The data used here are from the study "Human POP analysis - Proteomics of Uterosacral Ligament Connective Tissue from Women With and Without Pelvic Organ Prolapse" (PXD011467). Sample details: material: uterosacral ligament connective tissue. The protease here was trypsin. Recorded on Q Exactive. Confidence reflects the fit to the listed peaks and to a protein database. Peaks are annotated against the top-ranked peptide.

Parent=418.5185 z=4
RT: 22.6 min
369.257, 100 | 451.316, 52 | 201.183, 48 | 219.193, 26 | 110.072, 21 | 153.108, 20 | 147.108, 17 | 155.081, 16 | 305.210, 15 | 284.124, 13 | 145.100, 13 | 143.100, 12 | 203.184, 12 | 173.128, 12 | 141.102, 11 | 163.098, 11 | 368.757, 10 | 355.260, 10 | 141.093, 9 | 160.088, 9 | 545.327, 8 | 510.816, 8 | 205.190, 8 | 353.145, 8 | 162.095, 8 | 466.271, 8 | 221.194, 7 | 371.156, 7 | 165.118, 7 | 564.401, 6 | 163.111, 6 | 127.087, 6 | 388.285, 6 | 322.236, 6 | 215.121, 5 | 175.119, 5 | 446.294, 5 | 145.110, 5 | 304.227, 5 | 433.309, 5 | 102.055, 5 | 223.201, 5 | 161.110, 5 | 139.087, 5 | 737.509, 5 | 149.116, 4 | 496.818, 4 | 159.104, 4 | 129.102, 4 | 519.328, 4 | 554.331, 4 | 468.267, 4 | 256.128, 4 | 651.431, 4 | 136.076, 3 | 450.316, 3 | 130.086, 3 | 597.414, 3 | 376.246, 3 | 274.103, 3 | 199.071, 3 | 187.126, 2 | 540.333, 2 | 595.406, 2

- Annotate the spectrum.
  451.316 [y1 +K(itraq8)], 564.401 [y2 +L], 651.431 [y3 +S], 737.509 [b1 +(itraq8)-K(itraq8)], 369.257 [b1^2], 446.294 [b3^2 +PG], 510.816 [b4^2 +E], 554.331 [b5^2 +S], 433.309 [y1-H2O], 545.327 [b5-H2O^2], 274.103 [internal-GES], 284.124 [internal-PGE], 371.156 [internal-PGES], 102.055 [imm(E)], 305.210 [tag ion]

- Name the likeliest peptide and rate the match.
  {"(itraq8)-K(itraq8)PGESLK(itraq8)": "firm"}

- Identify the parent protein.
  Immunoglobulin heavy variable 5-51 (IGHV5-51, A0A0C4DH38), residues 32 to 38.

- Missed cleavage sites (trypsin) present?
  None.

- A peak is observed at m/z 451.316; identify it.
  It is y1 at m/z 451.316: the last residue (K), charge 1+.

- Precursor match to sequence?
  Referenced to the computed m/z of 418.5196, the error is -2.7 ppm.